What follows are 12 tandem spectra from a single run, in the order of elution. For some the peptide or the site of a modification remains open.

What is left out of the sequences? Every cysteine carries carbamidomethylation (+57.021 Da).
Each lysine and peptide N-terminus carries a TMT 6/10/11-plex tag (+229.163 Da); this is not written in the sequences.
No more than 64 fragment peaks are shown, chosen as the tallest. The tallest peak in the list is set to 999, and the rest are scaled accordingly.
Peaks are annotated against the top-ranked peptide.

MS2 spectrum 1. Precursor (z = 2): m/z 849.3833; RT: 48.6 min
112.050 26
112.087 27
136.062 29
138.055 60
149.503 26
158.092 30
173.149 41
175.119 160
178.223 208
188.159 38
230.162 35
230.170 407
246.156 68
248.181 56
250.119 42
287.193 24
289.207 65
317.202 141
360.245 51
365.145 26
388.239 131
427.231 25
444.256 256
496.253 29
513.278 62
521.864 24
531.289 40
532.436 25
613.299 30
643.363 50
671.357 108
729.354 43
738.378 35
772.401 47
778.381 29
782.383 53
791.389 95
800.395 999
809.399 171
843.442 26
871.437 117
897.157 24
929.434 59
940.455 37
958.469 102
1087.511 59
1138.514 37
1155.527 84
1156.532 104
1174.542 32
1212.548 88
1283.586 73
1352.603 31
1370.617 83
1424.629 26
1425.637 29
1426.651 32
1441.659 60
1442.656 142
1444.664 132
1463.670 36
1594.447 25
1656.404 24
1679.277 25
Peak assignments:
imm. R-NH3	112.087
y1-NH3	158.092
y1	175.119
whole tag	230.170
y2	246.156
a1	289.207
b1	317.202
a2	360.245
b2	388.239
y4-NH3	427.231
y4	444.256
y5-H3PO4	513.278
a5	643.363
b5	671.357
y7-H3PO4	729.354
a6	772.401
b6-H2O	782.383
b6	800.395
a7	843.442
b7	871.437
y9-H3PO4	929.434
b8-H2O	940.455
b8	958.469
b9	1087.511
y11-H3PO4	1155.527
b10-H3PO4	1156.532
y12-H3PO4	1212.548
y13-H3PO4	1283.586
Likeliest peptide: SAGPEEASES[+79.9663]PTAR
Match confidence: 0.98

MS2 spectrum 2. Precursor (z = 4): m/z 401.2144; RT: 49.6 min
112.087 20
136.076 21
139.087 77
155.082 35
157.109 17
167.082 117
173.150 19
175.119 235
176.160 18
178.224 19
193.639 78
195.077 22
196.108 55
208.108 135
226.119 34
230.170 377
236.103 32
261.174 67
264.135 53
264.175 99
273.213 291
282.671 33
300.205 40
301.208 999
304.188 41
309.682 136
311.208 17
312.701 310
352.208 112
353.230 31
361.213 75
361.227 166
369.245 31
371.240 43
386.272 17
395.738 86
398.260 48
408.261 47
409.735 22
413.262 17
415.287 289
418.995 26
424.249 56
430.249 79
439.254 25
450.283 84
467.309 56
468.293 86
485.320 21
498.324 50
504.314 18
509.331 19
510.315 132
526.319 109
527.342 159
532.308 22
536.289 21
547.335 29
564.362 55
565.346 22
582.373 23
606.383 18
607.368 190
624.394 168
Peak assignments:
imm. R-NH3	112.087
y1-H2O	157.109
y1	175.119
internal PQ	226.119
whole tag	230.170
y4 2+	264.175
a1	273.213
b1	301.208
y5-NH3 2+	304.188
y5 2+	312.701
internal PVR	353.230
y6 2+	361.227
y7-H3PO4 2+	395.738
b2	398.260
y3-NH3	413.262
y8-H3PO4 2+	439.254
internal PPVR	450.283
a3	498.324
y4-H2O	509.331
y4-NH3	510.315
b3	526.319
y4	527.342
internal PPPVR	547.335
y5-NH3	607.368
y5	624.394
Likeliest peptide: APQTSS[+79.9663]PPPVRR
Match confidence: 0.95

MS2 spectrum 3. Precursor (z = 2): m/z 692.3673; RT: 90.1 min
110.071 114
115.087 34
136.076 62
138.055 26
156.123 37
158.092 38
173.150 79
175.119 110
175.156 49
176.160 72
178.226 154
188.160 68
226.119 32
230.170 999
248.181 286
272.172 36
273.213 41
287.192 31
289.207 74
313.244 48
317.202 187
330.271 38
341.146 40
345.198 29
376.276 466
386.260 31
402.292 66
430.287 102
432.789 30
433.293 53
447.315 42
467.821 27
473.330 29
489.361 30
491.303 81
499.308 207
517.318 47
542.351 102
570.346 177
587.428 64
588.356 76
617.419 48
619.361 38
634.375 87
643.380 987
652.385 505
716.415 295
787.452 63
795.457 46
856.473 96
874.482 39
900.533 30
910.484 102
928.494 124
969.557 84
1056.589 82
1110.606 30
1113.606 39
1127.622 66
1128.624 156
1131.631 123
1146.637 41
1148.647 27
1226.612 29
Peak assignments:
internal PQ	226.119
whole tag	230.170
a1	289.207
b1	317.202
internal PQD	341.146
y1	376.276
a2	402.292
b2	430.287
y2	491.303
b3-H3PO4	499.308
b4-H3PO4	570.346
y3	619.361
precursor-H3PO4 2+	643.380
y4	716.415
y5	787.452
b6-H3PO4	795.457
y6-H3PO4	856.473
b7-H3PO4	910.484
y7-H3PO4	969.557
Likeliest peptide: SLS[+79.9663]APQDK
Match confidence: 0.99

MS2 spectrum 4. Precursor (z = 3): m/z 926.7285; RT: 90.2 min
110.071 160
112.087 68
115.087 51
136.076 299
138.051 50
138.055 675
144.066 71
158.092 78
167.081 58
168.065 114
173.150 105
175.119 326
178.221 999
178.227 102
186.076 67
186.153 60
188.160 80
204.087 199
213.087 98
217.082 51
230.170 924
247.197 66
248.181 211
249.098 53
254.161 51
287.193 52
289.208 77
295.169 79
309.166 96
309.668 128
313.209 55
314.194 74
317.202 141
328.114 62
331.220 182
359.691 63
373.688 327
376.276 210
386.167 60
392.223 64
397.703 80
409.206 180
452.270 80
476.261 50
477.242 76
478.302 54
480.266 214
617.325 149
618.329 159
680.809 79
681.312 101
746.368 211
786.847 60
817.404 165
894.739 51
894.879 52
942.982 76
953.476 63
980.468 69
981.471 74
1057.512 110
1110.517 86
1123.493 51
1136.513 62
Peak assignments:
imm. H	110.071
imm. R-NH3	112.087
imm. Y	136.076
y1-NH3	158.092
y1	175.119
whole tag	230.170
a1	289.208
b3 2+	309.166
y2-H2O	313.209
y2-NH3	314.194
b1	317.202
y2	331.220
b4 2+	373.688
b5 2+	409.206
a2	452.270
b2	480.266
b3	617.325
b4	746.368
b5	817.404
b6	980.468
b6 13C	981.471
Likeliest peptide: SYHEAYEPDYGGGYS[+79.9663]PSYDRR
Match confidence: 0.45
Runners-up: SYHEAYEPDYGGGYSPS[+79.9663]YDRR, probability 0.25; SYHEAYEPDY[+79.9663]GGGYSPSYDRR, probability 0.10; SYHEAYEPDYGGGYSPSY[+79.9663]DRR, probability 0.05; anything else, probability 0.15

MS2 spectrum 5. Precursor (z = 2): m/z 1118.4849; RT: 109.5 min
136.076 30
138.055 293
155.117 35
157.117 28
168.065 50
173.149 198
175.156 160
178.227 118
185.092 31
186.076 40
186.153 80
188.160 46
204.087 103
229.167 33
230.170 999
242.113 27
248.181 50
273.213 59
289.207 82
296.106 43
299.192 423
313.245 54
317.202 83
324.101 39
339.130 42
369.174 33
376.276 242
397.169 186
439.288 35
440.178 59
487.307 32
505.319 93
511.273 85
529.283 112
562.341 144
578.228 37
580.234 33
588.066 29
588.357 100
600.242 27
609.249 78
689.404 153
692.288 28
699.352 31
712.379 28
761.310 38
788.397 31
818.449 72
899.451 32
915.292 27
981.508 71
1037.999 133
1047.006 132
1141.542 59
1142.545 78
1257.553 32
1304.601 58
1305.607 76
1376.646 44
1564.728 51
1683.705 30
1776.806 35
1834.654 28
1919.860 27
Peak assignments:
imm. Y	136.076
whole tag	230.170
a1	369.174
y1	376.276
b1	397.169
y2-H2O	487.307
y2	505.319
b3-H3PO4	511.273
y3-CH4SO	588.357
b3	609.249
y4-CH4SO	689.404
b4-H2O	692.288
b5-H3PO4	699.352
y5-CH4SO	818.449
y6-CH4SO	981.508
y7-CH4SO	1141.542
y7-CH4SO 13C	1142.545
y8-CH4SO	1304.601
y8-CH4SO 13C	1305.607
Likeliest peptide: S[+79.9663]PDTSAYCYETM[+15.9949]EK
Match confidence: 0.90

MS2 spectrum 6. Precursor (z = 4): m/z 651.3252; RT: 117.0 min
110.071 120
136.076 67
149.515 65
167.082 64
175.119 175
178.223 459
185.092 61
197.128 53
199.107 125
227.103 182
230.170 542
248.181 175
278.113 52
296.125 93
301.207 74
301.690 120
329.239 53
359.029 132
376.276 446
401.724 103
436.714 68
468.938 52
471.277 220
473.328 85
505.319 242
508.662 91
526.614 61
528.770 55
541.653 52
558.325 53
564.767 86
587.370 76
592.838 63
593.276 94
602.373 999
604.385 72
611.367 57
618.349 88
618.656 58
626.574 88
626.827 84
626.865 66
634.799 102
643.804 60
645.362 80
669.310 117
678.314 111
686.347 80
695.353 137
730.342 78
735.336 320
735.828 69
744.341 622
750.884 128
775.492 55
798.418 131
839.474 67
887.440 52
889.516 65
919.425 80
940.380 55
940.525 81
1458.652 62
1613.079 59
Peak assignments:
imm. H	110.071
internal VP	197.128
internal PE-CO	199.107
internal PE	227.103
whole tag	230.170
b1	301.207
y3 2+	301.690
y1	376.276
b6-H3PO4 2+	401.724
b3-H3PO4	471.277
y2	505.319
b8 2+	564.767
b9 2+	593.276
y3	602.373
precursor-H3PO4 4+	626.827
b10-H2O 2+	634.799
b10 2+	643.804
b11-H2O 2+	678.314
b12-H3PO4 2+	695.353
b12-H2O 2+	735.336
b12-NH3 2+	735.828
b12 2+	744.341
y6	889.516
Likeliest peptide: ATS[+79.9663]PPHLDGTSNPESTVPEK
Match confidence: 0.90
Runners-up: AT[+79.9663]SPPHLDGTSNPESTVPEK, probability 0.10

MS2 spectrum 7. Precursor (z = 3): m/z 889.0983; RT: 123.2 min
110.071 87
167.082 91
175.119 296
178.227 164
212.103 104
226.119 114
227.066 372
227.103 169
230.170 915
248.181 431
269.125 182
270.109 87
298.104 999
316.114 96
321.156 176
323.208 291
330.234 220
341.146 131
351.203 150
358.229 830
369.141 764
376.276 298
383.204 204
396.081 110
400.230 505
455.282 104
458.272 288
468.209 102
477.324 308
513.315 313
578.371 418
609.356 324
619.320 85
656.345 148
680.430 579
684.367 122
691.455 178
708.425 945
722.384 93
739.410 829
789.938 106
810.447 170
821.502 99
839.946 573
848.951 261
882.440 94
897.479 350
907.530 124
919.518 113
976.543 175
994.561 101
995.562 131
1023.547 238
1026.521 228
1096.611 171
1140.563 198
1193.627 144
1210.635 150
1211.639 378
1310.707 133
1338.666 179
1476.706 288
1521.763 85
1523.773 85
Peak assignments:
y1	175.119
whole tag	230.170
internal PNG	269.125
a1	330.234
internal PPGV	351.203
b1	358.229
y3-NH3	383.204
y3	400.230
b2	455.282
y4	513.315
b4	609.356
a5	680.430
b5	708.425
y6-NH3	722.384
y6	739.410
y7	810.447
y8	897.479
b7	919.518
b8	976.543
y9	1026.521
y10	1140.563
y12	1338.666
Likeliest peptide: QPPGVPNGPSS[+79.9663]PTNESAPELPQR
Match confidence: 0.85
Runners-up: QPPGVPNGPS[+79.9663]SPTNESAPELPQR, probability 0.15

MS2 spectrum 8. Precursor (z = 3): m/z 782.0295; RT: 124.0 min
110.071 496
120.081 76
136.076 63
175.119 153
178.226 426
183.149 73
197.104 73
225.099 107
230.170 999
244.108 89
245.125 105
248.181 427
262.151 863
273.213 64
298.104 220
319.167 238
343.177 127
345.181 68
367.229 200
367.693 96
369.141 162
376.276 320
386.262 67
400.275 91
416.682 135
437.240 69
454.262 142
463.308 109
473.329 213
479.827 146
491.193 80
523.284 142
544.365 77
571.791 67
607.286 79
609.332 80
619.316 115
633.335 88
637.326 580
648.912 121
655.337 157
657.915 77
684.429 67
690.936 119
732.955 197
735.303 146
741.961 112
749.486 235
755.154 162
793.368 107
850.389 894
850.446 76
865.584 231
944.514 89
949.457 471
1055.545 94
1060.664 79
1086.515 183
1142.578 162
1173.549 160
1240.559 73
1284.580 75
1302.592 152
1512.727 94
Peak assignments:
imm. H	110.071
y1	175.119
internal SH-CO	197.104
internal SH	225.099
whole tag	230.170
internal GW	244.108
y2-NH3	245.125
y2	262.151
b4-H3PO4 2+	319.167
internal VGW	343.177
b1	367.229
b5-H3PO4 2+	367.693
b5 2+	416.682
internal PPLE	437.240
b2	454.262
y4-NH3	491.193
b3-H3PO4	523.284
y5	607.286
b4-H3PO4	637.326
b4	735.303
y6	793.368
y7	850.389
b7-H3PO4	944.514
y8	949.457
y9	1086.515
y10	1173.549
b9-H2O	1240.559
y11-H2O	1284.580
y11	1302.592
y13	1512.727
Likeliest peptide: HSS[+79.9663]NPPLESHVGWVMDSR
Match confidence: 0.95

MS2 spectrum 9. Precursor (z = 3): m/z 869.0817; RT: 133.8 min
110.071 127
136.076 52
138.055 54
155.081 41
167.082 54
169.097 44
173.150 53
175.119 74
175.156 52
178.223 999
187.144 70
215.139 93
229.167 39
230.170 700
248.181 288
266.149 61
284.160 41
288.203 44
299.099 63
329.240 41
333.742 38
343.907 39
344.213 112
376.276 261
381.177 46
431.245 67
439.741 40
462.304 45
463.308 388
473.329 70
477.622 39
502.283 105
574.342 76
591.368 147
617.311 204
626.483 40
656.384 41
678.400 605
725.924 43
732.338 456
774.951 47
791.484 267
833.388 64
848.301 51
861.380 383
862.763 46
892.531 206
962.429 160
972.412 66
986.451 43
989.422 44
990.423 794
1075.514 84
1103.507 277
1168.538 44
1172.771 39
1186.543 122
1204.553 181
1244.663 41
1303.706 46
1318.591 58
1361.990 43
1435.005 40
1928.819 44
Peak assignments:
internal LT-CO	187.144
internal LT	215.139
whole tag	230.170
b1	344.213
y1	376.276
b2	431.245
y2	463.308
b3	502.283
y3-NH3	574.342
y3	591.368
b4	617.311
y4	678.400
b5	732.338
y5	791.484
a6	833.388
b6	861.380
y6	892.531
a7	962.429
b7-H2O	972.412
y15-NH3 2+	986.451
b7	990.423
a8	1075.514
b8	1103.507
b9-H2O	1186.543
b9	1204.553
y10-H3PO4	1303.706
b10	1318.591
Likeliest peptide: NSADDEELTNDS[+79.9663]LTLSQSK
Match confidence: 0.98

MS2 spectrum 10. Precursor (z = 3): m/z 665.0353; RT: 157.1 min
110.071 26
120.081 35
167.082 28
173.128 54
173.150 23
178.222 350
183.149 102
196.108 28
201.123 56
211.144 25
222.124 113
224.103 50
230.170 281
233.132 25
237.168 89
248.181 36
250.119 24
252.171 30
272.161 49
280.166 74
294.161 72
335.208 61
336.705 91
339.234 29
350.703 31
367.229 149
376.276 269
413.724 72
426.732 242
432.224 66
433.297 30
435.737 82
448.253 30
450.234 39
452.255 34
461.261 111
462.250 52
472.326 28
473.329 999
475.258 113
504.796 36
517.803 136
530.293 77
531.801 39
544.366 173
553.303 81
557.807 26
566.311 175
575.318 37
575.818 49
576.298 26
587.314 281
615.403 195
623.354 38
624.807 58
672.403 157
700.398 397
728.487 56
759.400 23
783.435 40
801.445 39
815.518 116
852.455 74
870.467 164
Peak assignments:
imm. H	110.071
internal IS-CO	173.128
internal PI-CO	183.149
internal IS	201.123
internal PI	211.144
whole tag	230.170
y2 2+	237.168
internal GIT	272.161
b3 2+	294.161
a1	339.234
b4 2+	350.703
b1	367.229
y1	376.276
b6-H3PO4 2+	435.737
y2	473.329
b2	530.293
y3	544.366
b3	587.314
y4	615.403
a4	672.403
b4	700.398
y5	728.487
b5-H2O	783.435
b5	801.445
y6	815.518
b6-H3PO4	870.467
Likeliest peptide: HYGITS[+79.9663]PISLAAPK
Match confidence: 0.98

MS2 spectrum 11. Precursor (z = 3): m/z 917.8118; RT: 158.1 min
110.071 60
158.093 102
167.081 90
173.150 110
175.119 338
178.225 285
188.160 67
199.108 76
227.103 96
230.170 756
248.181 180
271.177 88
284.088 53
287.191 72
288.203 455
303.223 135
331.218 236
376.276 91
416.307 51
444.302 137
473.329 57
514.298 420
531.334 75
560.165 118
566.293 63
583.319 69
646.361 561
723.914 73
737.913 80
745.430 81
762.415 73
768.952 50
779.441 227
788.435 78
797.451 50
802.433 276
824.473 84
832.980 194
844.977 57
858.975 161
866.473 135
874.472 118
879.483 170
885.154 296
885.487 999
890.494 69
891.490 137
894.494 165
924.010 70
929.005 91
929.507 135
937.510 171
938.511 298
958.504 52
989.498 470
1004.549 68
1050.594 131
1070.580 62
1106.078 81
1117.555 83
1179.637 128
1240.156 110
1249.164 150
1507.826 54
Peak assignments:
y1-NH3	158.093
y1	175.119
internal PE-CO	199.108
internal PE	227.103
whole tag	230.170
y2-NH3	271.177
y2	288.203
a1	303.223
b1	331.218
a2	416.307
b2	444.302
y4	514.298
b3	531.334
y5-H3PO4	583.319
b4	646.361
b9 2+	737.913
b5	745.430
y12-H3PO4 2+	768.952
y7-H3PO4	779.441
b10 2+	802.433
y13-H3PO4 2+	832.980
b11 2+	858.975
y8-H3PO4	866.473
b6	874.472
precursor-H3PO4 3+	885.154
b12-H2O 2+	885.487
y14-H3PO4 2+	890.494
b12 2+	894.494
b13-H2O 2+	929.005
b13-H2O 2+ 13C	929.507
y9-H3PO4	937.510
b7	989.498
y16-H3PO4 2+	1004.549
y10-H3PO4	1050.594
b16-H3PO4 2+	1070.580
b8	1117.555
y11-H3PO4	1179.637
Likeliest peptide: TLSDVEDQKELASPVS[+79.9663]PELR
Match confidence: 0.75
Runners-up: TLSDVEDQKELAS[+79.9663]PVSPELR, probability 0.25

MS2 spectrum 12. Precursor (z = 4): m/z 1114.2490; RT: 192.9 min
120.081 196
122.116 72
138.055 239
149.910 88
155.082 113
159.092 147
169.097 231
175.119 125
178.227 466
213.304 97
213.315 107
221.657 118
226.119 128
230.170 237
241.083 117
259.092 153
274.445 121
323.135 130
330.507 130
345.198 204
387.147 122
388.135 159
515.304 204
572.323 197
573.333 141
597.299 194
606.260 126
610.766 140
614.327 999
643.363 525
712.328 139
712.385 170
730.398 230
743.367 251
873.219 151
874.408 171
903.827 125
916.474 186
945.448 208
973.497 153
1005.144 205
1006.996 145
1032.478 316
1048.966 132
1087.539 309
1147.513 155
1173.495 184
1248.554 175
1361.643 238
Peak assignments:
internal GP	155.082
imm. W	159.092
internal PA	169.097
y1	175.119
internal GPA	226.119
whole tag	230.170
internal EE-H2O	241.083
internal EE	259.092
b1	345.198
internal EEE	388.135
b3	515.304
b4	572.323
y6-NH3	597.299
y6	614.327
b5	643.363
b6-H2O	712.385
b6	730.398
y7	743.367
y8	874.408
b7	916.474
y9	945.448
b8	973.497
y10	1032.478
b9	1087.539
y11	1147.513
y12	1248.554
y13	1361.643
Likeliest peptide: DVAGASWGNVS[+79.9663]GEEEEEEDGPAVLVEQLTDSAMEPTGPSR
Match confidence: 0.90

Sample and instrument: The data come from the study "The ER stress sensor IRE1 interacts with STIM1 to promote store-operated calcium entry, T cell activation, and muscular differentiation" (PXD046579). This one is from Mus musculus. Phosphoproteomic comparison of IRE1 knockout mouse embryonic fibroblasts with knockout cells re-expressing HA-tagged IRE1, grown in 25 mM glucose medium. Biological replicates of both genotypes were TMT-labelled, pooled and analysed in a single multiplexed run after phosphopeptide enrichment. The sample: strain: mouse embryonic fibroblasts; material: cells; medium: 25 mM glucose medium; extract: Fe-NTA phosphopeptide enrichment; mixed genotypes: IRE1 knockout and IRE1 knockout with IRE1-HA re-expression. The sample was digested using trypsin. The mass spectrometer used was Orbitrap Fusion Lumos, with HCD as the fragmentation method.